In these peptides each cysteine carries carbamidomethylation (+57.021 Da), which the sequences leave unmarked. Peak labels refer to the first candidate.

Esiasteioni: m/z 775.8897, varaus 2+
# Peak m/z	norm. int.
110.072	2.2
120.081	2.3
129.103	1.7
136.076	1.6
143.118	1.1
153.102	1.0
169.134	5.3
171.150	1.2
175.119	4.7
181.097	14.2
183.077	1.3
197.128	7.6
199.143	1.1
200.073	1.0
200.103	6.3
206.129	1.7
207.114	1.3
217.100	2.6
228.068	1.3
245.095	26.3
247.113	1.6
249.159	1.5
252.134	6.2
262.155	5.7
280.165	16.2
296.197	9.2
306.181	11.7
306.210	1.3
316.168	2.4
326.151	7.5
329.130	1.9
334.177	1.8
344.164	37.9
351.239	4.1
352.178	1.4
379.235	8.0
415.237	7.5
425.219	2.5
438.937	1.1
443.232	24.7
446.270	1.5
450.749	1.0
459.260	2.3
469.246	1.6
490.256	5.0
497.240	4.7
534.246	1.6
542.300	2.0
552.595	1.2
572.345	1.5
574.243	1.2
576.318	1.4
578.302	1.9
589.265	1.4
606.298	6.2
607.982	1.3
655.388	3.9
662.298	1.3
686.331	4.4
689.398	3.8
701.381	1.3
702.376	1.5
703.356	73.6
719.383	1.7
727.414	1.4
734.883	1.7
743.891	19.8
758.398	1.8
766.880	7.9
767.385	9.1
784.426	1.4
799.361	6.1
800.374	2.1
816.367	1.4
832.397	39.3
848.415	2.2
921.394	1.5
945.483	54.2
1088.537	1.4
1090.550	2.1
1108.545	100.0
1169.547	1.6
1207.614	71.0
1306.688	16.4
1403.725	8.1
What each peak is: y1 = 175.119, y4 = 446.270, y6 = 703.356, y6(2+) = 352.178, y7 = 832.397, y9 = 1108.545, y10 = 1207.614, y11 = 1306.688, y12 = 1403.725, y12(2+) = 702.376, b2 = 245.095, b3 = 344.164, b4 = 443.232, b5 = 606.298, b6 = 719.383, b7 = 848.415, b8 = 945.483, y5-NH3 = 589.265, y6-NH3 = 686.331, y9-H2O = 1090.550, b2-CH4SO = 181.097, b3-CH4SO = 280.165, b3-H2O = 326.151, b4-CH4SO = 379.235, b4-H2O = 425.219, b5-CH4SO = 542.300, b6-H2O = 701.381, b7-CH4SO = 784.426, a2 = 217.100, a3 = 316.168, a4 = 415.237, a5 = 578.302, p-CH4SO(2+) = 743.891, p-H2O(2+) = 766.880, p-NH3(2+) = 767.385, internal PV-CO = 169.134, internal VV-CO = 171.150, internal PV = 197.128, internal VV = 199.143, internal PVV = 296.197, internal PCA = 329.130, internal PVVY = 459.260, internal PVVYL = 572.345, Imm-Y = 136.076
Sequence: M(+15.99)PVVYLEPCAVTR (firm)
PTMs: oxidation on M1
Molecular formula: C68H111N17O20S2
Calculated mass: 1549.7633 Da
Matched intensity: 86%
Backbone bonds with an ion: 10 of 12
From protein: MAX gene-associated protein (MGA, Q8IWI9)
Measured neutral mass: 1549.765 Da
Residues whose order the peaks leave open: A10-T12

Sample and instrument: Sample species: Homo sapiens. Peptides were generated by digestion with trypsin. Fragmentation technique: HCD.